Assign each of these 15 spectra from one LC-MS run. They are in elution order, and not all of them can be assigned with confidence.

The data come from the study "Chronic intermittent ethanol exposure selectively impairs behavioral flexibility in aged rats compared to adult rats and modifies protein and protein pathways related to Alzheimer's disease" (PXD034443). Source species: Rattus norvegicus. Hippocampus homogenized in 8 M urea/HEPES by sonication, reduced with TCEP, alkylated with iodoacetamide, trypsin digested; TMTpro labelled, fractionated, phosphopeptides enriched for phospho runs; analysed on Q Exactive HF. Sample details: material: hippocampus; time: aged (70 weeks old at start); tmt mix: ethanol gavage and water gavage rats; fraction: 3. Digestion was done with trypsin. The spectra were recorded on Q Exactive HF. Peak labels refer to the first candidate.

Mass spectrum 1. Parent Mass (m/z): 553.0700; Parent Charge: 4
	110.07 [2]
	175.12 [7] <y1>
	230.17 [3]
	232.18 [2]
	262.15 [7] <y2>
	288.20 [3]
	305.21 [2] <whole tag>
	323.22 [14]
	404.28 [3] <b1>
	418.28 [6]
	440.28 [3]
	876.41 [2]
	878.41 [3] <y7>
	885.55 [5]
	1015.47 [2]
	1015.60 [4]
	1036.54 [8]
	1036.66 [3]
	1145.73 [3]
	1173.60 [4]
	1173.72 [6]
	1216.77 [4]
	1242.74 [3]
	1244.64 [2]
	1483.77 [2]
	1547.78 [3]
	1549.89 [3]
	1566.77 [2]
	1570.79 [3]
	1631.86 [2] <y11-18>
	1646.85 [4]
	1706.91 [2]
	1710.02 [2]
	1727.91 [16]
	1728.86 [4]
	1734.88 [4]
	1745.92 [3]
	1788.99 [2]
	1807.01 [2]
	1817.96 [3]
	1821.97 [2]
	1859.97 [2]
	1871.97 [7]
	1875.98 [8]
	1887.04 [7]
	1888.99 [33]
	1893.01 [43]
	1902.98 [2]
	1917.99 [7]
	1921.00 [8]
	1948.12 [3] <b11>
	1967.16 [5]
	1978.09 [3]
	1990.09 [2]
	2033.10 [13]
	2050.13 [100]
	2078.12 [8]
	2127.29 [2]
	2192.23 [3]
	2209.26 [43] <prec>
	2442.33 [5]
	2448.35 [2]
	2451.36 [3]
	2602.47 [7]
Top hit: [TMTpro]-VRPLEK[TMTpro]QDPFESR
Posterior probability: 0.30
Alternatives: none in contention

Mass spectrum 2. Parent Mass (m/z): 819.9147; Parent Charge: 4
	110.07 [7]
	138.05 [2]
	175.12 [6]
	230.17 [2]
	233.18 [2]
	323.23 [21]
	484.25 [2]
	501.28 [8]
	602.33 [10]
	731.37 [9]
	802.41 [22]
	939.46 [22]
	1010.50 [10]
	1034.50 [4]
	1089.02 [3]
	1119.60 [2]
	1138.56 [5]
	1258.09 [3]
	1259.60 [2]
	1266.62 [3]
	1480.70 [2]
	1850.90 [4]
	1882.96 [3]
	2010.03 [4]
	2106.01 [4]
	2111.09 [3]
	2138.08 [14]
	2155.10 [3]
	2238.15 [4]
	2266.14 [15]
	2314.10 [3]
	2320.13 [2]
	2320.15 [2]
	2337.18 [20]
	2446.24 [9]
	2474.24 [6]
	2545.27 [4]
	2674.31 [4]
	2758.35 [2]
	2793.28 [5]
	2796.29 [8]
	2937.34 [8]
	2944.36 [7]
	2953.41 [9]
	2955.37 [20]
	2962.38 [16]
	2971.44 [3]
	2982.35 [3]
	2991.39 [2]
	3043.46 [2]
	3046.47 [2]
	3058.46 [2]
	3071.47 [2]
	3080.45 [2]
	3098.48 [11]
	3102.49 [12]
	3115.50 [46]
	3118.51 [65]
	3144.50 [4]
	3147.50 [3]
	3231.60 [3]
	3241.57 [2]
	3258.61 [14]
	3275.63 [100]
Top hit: no confident match

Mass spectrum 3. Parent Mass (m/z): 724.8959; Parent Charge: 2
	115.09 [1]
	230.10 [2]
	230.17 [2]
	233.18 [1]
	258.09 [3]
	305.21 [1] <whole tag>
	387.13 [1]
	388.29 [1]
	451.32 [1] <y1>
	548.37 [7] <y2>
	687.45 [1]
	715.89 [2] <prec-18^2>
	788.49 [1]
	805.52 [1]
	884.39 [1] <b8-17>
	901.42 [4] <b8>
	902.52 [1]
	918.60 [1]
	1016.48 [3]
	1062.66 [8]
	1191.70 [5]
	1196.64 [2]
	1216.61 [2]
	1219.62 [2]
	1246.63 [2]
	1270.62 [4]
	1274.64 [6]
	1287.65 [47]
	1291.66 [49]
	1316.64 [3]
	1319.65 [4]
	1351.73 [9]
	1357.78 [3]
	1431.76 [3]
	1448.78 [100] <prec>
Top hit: [Acetyl]-MRNSSSVPPK[TMTpro]
Posterior probability: 0.35
Alternatives: none in contention

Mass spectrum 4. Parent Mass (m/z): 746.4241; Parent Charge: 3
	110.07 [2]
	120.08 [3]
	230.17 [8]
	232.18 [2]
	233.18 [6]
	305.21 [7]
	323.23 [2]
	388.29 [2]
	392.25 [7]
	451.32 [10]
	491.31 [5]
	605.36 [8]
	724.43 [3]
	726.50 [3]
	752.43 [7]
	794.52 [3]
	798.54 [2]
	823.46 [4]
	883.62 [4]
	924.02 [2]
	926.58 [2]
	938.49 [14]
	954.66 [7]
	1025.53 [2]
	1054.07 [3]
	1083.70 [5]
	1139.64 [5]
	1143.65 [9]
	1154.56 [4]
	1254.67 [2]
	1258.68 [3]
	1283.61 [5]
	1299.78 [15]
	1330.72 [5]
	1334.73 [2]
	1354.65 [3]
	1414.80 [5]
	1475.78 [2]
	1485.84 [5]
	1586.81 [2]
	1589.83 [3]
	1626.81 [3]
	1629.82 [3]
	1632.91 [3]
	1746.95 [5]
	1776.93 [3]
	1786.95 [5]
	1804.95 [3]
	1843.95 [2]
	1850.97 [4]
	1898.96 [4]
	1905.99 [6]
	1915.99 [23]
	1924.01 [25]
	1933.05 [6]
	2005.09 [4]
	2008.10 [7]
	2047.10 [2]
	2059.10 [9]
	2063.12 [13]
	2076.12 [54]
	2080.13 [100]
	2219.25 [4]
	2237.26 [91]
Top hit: unknown

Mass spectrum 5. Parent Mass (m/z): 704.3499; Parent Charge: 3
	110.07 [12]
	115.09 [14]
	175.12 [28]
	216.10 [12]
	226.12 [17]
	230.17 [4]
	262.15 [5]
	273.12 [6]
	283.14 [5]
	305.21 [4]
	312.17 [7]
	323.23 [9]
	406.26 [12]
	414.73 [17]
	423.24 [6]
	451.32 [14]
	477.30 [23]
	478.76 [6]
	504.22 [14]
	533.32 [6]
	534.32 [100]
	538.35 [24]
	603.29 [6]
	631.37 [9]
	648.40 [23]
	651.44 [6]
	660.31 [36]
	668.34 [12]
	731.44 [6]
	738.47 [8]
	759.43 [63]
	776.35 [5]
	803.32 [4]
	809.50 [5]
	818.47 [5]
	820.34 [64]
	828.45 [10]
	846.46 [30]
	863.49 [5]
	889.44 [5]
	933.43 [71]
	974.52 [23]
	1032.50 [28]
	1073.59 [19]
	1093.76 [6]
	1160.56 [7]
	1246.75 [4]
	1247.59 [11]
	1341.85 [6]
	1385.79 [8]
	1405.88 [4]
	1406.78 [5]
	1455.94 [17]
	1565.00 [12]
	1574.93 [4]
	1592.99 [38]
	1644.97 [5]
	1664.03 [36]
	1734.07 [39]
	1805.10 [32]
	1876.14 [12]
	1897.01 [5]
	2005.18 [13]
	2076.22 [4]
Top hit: no confident match

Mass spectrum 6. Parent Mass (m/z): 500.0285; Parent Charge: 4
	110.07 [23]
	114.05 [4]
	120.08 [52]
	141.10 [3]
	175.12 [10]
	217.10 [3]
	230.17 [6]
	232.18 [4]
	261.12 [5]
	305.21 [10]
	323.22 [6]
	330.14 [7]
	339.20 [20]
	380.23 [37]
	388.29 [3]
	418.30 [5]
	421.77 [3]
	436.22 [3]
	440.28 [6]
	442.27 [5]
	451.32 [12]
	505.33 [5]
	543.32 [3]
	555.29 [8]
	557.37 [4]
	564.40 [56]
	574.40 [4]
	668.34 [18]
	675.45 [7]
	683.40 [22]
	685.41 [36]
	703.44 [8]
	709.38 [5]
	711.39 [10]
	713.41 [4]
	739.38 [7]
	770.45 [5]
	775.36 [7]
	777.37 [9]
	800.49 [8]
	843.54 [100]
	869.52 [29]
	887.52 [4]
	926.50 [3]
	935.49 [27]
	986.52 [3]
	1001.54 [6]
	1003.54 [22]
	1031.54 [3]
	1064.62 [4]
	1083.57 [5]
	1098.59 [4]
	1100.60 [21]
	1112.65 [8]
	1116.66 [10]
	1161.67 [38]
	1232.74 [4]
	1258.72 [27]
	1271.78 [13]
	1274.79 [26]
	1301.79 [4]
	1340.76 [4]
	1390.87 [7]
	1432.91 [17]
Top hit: no reliable match

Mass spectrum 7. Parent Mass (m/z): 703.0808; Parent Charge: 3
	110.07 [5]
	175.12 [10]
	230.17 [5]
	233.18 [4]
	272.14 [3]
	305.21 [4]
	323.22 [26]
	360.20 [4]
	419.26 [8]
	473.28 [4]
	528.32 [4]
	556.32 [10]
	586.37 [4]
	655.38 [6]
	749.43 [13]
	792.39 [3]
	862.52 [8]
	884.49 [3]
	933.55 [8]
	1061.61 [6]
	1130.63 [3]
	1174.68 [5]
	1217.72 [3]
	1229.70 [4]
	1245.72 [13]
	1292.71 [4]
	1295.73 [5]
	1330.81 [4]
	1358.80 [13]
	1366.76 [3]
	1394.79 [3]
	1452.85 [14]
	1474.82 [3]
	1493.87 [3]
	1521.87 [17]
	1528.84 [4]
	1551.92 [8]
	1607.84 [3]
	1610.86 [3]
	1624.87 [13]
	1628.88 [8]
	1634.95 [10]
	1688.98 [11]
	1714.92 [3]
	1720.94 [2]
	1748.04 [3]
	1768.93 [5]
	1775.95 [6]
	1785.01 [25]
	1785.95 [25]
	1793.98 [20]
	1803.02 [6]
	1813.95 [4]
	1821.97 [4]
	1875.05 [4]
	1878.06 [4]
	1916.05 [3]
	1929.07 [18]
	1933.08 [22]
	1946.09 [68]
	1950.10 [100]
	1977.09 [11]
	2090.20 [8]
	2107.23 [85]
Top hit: unidentified

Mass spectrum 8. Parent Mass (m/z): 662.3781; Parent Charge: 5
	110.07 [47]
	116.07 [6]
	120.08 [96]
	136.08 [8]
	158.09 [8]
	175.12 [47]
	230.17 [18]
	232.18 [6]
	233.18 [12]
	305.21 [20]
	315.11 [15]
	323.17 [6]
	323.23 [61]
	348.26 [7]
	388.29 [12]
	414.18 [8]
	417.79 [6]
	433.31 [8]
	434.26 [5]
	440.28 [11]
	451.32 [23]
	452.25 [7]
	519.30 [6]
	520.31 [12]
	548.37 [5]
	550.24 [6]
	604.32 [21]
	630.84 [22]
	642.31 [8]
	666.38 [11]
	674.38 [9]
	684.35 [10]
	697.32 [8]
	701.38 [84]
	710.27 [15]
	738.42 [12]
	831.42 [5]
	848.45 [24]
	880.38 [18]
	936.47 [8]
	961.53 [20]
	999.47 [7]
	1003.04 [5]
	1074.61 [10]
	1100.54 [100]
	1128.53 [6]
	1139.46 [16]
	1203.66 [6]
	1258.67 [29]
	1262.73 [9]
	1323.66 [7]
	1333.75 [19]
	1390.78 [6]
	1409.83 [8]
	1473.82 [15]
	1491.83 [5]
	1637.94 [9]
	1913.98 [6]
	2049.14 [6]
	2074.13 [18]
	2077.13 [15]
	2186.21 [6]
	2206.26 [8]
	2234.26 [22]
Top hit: unknown

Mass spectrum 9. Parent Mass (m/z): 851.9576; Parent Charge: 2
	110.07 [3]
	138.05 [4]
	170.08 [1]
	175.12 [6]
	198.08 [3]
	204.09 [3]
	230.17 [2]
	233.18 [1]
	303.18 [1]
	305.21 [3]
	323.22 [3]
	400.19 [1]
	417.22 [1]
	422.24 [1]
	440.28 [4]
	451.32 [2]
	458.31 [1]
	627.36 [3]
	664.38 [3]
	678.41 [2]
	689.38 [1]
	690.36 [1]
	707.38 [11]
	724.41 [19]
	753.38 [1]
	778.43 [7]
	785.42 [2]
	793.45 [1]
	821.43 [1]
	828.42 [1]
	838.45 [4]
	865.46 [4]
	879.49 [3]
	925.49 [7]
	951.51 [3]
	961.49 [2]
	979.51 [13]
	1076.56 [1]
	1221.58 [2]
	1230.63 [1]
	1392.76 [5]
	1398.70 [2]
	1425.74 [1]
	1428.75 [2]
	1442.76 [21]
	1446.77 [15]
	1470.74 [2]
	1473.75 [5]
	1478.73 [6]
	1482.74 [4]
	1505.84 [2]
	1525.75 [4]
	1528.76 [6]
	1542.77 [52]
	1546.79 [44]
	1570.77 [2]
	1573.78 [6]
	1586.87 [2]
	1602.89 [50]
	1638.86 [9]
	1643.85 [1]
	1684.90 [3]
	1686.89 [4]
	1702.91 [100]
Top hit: no reliable match

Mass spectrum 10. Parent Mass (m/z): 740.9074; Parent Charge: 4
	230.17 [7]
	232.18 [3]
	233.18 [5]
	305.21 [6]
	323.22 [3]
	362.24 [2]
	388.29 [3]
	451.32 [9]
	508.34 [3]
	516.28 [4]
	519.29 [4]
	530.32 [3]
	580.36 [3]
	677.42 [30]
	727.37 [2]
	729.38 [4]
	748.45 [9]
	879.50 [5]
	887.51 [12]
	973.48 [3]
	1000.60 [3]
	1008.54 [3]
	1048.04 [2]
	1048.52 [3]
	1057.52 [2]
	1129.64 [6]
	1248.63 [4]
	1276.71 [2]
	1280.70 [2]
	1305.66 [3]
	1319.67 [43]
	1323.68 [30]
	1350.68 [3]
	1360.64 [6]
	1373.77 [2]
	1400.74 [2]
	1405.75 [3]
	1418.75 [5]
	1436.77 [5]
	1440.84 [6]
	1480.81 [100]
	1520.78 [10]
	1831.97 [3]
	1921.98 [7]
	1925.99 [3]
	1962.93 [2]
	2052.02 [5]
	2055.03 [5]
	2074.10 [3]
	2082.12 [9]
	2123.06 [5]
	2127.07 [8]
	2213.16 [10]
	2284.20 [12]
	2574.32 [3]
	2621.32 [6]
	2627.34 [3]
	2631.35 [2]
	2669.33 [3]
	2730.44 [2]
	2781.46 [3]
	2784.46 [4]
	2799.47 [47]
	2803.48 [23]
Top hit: not identified

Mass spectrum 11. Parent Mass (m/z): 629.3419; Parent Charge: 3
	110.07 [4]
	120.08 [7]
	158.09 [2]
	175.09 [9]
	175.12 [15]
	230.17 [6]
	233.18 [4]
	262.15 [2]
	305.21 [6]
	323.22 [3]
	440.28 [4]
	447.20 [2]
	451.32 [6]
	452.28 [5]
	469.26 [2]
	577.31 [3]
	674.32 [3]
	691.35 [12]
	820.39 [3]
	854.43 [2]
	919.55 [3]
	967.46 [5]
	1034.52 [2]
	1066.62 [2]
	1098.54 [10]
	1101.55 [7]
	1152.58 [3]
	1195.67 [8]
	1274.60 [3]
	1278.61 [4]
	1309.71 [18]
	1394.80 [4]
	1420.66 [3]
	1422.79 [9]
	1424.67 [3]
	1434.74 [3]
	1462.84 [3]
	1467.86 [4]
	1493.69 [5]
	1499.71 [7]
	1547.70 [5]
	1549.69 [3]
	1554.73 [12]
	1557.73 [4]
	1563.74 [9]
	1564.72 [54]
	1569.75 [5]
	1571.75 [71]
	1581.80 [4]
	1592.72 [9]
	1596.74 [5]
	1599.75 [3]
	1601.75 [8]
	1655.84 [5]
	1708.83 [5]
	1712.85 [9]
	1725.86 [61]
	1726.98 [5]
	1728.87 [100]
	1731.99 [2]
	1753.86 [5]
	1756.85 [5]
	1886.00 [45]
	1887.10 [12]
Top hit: unassigned

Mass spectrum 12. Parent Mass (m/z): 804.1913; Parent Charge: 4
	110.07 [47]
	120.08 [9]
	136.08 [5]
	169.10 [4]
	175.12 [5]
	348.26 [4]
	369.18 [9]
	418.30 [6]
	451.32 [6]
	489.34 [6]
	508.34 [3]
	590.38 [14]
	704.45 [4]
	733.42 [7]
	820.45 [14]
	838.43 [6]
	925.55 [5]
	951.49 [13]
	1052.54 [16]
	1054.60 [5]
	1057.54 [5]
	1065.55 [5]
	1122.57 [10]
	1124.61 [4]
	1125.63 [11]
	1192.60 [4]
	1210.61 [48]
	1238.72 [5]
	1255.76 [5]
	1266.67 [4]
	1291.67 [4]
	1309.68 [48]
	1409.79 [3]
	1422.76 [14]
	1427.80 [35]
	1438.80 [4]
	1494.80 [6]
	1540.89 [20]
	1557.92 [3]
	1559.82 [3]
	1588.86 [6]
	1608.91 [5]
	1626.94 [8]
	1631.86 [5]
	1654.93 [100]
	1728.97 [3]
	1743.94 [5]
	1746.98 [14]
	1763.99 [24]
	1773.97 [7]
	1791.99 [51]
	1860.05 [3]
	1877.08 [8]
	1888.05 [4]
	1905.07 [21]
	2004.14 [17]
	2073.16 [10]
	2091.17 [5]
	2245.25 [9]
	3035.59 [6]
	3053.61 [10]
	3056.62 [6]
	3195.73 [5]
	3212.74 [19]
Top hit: no confident match

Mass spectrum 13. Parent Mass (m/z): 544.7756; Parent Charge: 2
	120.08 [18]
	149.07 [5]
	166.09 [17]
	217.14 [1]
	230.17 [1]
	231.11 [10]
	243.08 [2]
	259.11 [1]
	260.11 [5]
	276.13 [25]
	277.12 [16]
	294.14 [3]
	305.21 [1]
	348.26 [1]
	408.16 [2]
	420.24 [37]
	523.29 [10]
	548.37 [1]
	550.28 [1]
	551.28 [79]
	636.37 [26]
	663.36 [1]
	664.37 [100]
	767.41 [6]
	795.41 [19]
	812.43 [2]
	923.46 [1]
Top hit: no peptide assigned

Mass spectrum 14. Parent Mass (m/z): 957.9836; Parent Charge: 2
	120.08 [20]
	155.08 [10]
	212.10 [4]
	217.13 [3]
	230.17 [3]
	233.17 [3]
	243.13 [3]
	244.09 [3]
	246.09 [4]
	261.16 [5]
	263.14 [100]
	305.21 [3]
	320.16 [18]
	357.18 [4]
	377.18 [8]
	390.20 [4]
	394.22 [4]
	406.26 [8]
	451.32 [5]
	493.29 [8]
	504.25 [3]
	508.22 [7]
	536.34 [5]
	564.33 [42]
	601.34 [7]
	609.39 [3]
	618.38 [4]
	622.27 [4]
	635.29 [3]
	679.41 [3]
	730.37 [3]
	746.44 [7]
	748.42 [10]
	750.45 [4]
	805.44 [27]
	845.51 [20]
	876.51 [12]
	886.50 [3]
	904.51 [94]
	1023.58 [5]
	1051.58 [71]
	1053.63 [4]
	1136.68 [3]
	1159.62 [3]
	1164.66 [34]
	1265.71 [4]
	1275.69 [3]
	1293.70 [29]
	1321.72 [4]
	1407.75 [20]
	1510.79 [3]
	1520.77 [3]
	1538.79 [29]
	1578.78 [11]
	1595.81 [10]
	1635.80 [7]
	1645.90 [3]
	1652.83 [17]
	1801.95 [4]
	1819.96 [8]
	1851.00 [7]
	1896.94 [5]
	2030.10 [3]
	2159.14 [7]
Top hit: unidentified

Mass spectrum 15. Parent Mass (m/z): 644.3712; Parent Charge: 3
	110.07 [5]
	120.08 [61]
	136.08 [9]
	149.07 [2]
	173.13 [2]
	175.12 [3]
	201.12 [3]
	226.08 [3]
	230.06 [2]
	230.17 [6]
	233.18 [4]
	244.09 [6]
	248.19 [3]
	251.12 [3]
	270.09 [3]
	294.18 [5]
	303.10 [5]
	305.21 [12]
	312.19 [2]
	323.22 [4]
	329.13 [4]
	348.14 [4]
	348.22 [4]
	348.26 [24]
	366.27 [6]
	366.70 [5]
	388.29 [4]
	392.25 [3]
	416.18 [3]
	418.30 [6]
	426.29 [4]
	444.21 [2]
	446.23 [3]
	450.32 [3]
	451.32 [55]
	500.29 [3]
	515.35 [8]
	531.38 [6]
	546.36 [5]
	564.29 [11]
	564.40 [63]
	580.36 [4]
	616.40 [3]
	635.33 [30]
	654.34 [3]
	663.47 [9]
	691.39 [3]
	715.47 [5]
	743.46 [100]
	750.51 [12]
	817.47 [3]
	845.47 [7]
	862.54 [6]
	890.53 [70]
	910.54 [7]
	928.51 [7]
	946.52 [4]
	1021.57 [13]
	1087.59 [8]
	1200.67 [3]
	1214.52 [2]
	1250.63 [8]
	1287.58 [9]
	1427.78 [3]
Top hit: no confident match